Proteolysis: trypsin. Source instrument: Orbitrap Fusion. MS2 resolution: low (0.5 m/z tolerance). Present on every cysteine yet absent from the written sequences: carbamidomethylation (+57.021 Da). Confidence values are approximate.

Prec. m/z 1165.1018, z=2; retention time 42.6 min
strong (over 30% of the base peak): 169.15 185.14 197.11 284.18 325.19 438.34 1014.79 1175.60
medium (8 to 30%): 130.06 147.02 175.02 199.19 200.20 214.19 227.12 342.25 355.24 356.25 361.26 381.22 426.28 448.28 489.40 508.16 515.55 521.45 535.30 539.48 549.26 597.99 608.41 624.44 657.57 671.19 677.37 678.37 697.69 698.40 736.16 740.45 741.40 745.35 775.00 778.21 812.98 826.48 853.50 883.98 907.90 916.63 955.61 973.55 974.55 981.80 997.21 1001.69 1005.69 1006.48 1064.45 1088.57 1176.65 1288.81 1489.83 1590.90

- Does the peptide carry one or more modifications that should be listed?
  No, nothing to report.

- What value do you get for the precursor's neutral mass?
  2328.189 Da, from (m/z − 1.00728) × 2.

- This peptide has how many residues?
  21 residues.

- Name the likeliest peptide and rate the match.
  TTVPVQLTSNISDFQYSSTIK
Estimated confidence: 99%

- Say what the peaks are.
  147.02: y1; 361.26: y3; 448.28: y4; 535.30: y5; 698.40: y6; 826.48: y7; 973.55: y8; 1088.57: y9; 1175.60: y10; 1288.81: y11; 1489.83: y13; 745.35: y13(2+); 1590.90: y14; 916.63: y16(2+); 1014.79: y18(2+); 130.06: y1-NH3; 955.61: y8-H2O; 185.14: b2-H2O; 284.18: b3-H2O; 381.22: b4-H2O; 608.41: b6-H2O; 175.02: a2; 974.55: y8 13C; 1176.65: y10 13C

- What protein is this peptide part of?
  Anthranilate synthase component 1 (trpE, Q44695), residues 231 to 251.

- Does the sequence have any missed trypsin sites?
  Missed sites: 0.

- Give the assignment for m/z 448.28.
  mz=448.28; ion=y4; description=the last 4 residues (STIK), charge 1+

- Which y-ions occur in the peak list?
  y1, y3, y4, y5, y6, y7, y8, y9, y10, y11, y13, y14, y16 and y18.